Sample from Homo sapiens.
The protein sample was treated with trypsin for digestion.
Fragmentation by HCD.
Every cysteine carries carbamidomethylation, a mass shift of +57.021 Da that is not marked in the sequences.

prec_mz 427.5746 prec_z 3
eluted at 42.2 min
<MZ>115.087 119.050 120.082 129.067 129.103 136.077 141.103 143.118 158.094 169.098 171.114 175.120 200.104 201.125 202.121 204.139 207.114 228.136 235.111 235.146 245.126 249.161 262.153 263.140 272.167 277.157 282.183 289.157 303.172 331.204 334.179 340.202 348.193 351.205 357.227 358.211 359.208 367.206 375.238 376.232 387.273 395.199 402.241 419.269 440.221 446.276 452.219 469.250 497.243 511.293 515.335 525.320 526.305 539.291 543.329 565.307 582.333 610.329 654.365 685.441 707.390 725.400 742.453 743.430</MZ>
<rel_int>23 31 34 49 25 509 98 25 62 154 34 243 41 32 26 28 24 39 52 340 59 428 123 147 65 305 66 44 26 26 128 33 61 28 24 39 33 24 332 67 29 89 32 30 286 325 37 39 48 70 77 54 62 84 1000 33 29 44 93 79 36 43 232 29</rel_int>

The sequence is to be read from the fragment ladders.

From precursor m/z 427.5746 and charge 3+, the neutral mass comes to 1279.702 Da.

y series read C-terminus first; origin at water plus a proton (19.018):
y1 175.120: +156.102 = R
y2 262.153: +87.033 = S
y3 375.238: +113.085 = L/I
y4 446.276: +71.038 = A
y5 543.329: +97.053 = P
From the final y ion to the full peptide (MH+): 737.38 = a stretch that the mass alone does not identify

b ladder as read from the N-terminus, with a proton (1.007) as the base:
b2 277.157: +276.150 = a gap (could be L/I + Y, in either order)
b3 440.221: +163.064 = Y
b4 539.291: +99.070 = V
b5 610.329: +71.038 = A

The complement of y 543.329 lies 128.06 from b 610.329: Q

Result: [276.150 Da]YVAQPALSR, incomplete where a mass is shown. L = Leu or Ile.

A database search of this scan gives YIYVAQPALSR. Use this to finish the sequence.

YI weighs 276.147, for the gap of 276.150.
Total: 1279.692 Da calculated, 1279.702 Da from the precursor.

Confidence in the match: secure
Fragment matches: 136.077 immonium Y; 141.103 PA-CO internal; 143.118 VA-CO internal; 158.094 y1-NH3; 169.098 PA internal; 171.114 VA internal; 175.120 y1; 200.104 AQ internal; 201.125 LS internal; 235.146 YV-CO internal; 245.126 y2-NH3; 249.161 a2; 262.153 y2; 263.140 YV internal; 272.167 y5^2+; 277.157 b2; 282.183 PAL internal; 334.179 YVA internal; 357.227 y3-H2O; 358.211 y3-NH3; 375.238 y3; 440.221 b3; 446.276 y4; 511.293 a4; 525.320 y5-H2O; 526.305 y5-NH3; 539.291 b4; 543.329 y5; 582.333 a5; 610.329 b5; 654.365 y6-NH3; 725.400 y7-NH3